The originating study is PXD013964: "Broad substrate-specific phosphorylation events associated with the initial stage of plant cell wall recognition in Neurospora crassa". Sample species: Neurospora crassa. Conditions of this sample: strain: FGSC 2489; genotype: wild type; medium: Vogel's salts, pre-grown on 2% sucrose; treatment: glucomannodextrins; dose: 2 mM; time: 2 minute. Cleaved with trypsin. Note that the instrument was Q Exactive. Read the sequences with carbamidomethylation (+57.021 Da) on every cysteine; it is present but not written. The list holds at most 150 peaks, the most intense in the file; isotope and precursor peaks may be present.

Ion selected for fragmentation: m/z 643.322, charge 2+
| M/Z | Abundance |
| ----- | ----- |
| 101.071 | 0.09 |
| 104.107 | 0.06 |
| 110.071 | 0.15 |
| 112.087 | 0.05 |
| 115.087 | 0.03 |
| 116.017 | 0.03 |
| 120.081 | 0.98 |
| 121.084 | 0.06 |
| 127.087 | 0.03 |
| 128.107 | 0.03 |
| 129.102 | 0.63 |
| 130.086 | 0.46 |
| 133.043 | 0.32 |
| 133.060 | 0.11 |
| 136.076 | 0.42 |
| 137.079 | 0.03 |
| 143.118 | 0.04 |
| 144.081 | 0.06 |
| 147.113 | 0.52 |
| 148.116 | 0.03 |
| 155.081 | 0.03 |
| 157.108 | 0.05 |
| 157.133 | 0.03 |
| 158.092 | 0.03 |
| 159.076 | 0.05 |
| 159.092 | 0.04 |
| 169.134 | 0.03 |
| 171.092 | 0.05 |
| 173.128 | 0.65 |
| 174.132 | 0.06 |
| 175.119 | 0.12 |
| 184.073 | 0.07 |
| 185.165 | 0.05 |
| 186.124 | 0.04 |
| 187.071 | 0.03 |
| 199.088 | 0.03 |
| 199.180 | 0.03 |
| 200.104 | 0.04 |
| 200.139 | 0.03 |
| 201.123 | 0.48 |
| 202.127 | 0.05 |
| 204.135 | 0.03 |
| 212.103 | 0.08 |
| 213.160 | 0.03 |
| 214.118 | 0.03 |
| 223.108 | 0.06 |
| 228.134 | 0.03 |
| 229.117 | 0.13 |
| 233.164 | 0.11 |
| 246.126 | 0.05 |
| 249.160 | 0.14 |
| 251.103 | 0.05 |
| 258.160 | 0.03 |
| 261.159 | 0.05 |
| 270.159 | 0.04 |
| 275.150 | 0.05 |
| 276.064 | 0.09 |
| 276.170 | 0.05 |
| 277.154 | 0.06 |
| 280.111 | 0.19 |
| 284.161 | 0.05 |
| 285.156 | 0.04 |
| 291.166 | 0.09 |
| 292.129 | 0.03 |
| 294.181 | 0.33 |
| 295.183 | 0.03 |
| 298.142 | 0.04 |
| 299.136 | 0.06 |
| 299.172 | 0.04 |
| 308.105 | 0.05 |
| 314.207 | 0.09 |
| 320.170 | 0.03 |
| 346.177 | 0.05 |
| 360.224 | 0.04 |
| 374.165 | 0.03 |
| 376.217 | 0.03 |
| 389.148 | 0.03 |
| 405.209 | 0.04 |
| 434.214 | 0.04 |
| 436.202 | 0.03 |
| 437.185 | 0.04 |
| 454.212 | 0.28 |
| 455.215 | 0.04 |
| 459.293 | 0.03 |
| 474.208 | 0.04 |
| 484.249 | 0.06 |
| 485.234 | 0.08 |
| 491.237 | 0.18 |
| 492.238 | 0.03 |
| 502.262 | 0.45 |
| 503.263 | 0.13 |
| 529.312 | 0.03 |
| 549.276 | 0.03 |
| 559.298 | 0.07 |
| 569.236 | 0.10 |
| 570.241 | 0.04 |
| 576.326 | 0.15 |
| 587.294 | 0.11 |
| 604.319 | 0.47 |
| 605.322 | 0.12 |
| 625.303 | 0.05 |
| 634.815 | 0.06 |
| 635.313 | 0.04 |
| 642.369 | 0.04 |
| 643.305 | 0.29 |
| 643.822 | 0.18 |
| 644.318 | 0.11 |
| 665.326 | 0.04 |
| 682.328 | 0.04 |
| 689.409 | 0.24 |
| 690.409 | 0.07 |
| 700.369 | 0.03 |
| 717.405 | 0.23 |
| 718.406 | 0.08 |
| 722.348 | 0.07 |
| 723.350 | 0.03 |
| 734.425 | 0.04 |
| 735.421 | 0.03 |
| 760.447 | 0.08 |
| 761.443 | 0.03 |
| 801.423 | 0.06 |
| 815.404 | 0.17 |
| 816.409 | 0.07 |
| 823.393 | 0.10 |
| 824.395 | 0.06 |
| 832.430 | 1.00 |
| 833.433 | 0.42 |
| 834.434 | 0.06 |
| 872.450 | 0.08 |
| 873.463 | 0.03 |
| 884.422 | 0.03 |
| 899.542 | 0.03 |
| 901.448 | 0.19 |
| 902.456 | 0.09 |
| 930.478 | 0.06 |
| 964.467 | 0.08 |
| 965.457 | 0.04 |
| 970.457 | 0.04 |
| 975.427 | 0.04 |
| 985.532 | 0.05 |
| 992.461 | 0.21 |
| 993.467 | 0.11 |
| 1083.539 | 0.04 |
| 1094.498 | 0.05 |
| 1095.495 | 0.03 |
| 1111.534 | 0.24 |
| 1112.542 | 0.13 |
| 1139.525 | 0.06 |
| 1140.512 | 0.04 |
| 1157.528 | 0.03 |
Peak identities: y1 +K = 147.11 | y2 +F = 294.18 | y3 +C = 454.21 | y4 +D = 569.24 | y5 +I = 682.33 | b2 +RY = 320.17 | b3 +N = 434.21 | b4 +G = 491.24 | b5 +I = 604.32 | b6 +I = 717.41 | b7 +D = 832.43 | b8 +C = 992.46 | b9 +F = 1139.53 | y1-H2O = 129.10 | y1-NH3 = 130.09 | y2-H2O = 276.17 | y2-NH3 = 277.15 | y3-H2O = 436.20 | y3-NH3 = 437.19 | y9-H2O = 1111.53 | b4-NH3 = 474.21 | b5-NH3 = 587.29 | b7-NH3 = 815.40 | b8-NH3 = 975.43 | a5 = 576.33 | a6 = 689.41 | a8 = 964.47 | prec-NH3²⁺ = 634.82 | internal-ID-CO = 201.12 | internal-ID = 229.12 | internal-DC = 276.06 | internal-CF-CO = 280.11 | internal-NGI = 285.16 | internal-CF = 308.11 | internal-IDC = 389.15 | Imm-R-NH3 = 112.09 | Imm-F = 120.08 | Imm-C(cam) = 133.04 | Imm-Y = 136.08 | Imm-F 13C = 121.08 | Imm-Y 13C = 137.08 | y1 13C = 148.12 | internal-ID-CO 13C = 202.13 | y2 13C = 295.18 | y3 13C = 455.22 | b4 13C = 492.24 | y4 13C = 570.24 | b5 13C = 605.32 | prec-NH3²⁺ 13C = 635.31 | a6 13C = 690.41 | b6 13C = 718.41 | b7-NH3 13C = 816.41 | b7 13C = 833.43 | b7 13C2 = 834.43 | b8 13C = 993.47 | y9-H2O 13C = 1112.54
Match: RYNGIIDCFK
Posterior probability: 99%
Other contenders: n/a
Modifications: only the fixed ones | Formula: C57H88N16O16S | Calculated monoisotopic mass: 1284.6285 Da | Protein match: ADP,ATP carrier protein (aac, P02723) | Taxon: Neurospora crassa | Order taken from the database: R1-Y2